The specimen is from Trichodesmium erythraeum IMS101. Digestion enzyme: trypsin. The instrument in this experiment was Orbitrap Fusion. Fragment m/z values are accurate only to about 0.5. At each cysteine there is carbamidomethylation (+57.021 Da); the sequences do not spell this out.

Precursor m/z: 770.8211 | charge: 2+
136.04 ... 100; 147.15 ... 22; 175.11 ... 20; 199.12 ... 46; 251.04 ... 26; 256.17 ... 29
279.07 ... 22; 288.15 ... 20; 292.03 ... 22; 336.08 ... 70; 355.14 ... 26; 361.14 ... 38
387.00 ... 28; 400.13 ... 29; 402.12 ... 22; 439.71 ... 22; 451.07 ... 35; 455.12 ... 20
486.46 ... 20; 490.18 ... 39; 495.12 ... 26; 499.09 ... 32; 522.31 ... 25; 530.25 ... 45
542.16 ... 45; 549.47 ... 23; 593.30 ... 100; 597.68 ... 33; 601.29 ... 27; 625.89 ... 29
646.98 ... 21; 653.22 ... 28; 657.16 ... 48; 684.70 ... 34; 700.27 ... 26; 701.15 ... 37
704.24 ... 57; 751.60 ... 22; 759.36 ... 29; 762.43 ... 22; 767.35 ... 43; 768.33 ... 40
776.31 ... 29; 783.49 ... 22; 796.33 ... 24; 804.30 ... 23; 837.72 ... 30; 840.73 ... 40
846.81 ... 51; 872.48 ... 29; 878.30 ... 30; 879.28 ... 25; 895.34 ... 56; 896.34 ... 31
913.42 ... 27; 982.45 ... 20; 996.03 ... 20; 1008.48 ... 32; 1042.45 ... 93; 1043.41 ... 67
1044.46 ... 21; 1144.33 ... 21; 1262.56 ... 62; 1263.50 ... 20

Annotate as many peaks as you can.
y1 at 175.11, a2 at 251.04, b2 at 279.07, b3 at 336.08, y3 at 361.14, y4 at 490.18, b4 at 499.09, y5 at 653.22, y6 at 767.35, y7 at 895.34, y7 isotope at 896.34, y8 at 1042.45, y8 isotope at 1043.41, y10 at 1262.56, y10 isotope at 1263.50

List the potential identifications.
YDGYFQNYEEGR
Conf.: 0.99

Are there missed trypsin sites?
The peptide contains none.

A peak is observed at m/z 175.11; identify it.
For m/z 175.11, the assignment is y1: the last residue (R), charge 1+.

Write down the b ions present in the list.
b2, b3 and b4.

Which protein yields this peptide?
Monooxygenase, FAD-binding (Tery_3680, Q10YD3), residues 128 to 139.